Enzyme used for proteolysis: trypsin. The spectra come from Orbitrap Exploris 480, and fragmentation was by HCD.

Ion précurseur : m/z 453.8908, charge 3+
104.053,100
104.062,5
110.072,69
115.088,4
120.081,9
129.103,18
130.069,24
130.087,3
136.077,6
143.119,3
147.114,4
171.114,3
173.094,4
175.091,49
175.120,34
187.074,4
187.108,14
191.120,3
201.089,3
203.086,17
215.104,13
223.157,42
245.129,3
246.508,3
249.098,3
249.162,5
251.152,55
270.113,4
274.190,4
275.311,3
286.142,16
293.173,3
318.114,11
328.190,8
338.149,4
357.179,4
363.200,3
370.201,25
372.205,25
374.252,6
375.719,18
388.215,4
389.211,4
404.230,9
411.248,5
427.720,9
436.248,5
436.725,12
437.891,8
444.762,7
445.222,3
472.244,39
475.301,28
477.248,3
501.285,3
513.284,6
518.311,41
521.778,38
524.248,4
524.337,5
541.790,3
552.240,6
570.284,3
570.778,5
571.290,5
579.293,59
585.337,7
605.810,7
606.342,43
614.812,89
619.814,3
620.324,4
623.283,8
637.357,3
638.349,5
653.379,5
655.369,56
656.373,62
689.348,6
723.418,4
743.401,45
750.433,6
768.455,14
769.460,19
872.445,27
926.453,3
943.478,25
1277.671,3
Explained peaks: 175.120: y1 +R | 374.252: y3 +AK | 475.301: y4 +T | 606.342: y5 +M | 743.401: y6 +H | 372.205: y6++ | 872.445: y7 +E | 436.725: y7++ | 943.478: y8 +A | 472.244: y8++ | 521.778: y9++ +V | 579.293: y10++ +D | 614.812: y11++ +A | 203.086: b2 +MA | 318.114: b3 +D | 363.200: y6-H2O++ | 427.720: y7-H2O++ | 926.453: y8-NH3 | 570.284: y10-H2O++ | 570.778: y10-NH3++ | 605.810: y11-H2O++ | 175.091: a2 | 143.119: int. VA-CO | 171.114: int. VA | 173.094: int. TA | 187.074: int. AD | 187.108: int. DV-CO | 201.089: int. AE | 215.104: int. DV | 286.142: int. ADV | 338.149: int. AEH | 357.179: int. ADVA | 104.053: M immonium | 110.072: H immonium
Likeliest peptide: MADVAEHMTAKR
Assignment confidence: secure, 99%
Close rivals: none
PTMs: none
Chemical formula: C55H94N18O18S2
Monoisotopic mass: 1358.6435 Da
Precursor error: +5.2 ppm
Explained intensity: 58%
Bonds covered: 10 of 11
From protein: Uncharacterized protein (C3Y92_14270, A0A4P6HMP6)
Measured neutral mass: 1358.651 Da
Stretches of unproven order: A10-K11
Another precursor seems to contribute: TGPEIHVR/2 at m/z 454.75, with 274.190: y2 | 411.248: y3 | 524.337: y4 | 653.379: y5 | 750.433: y6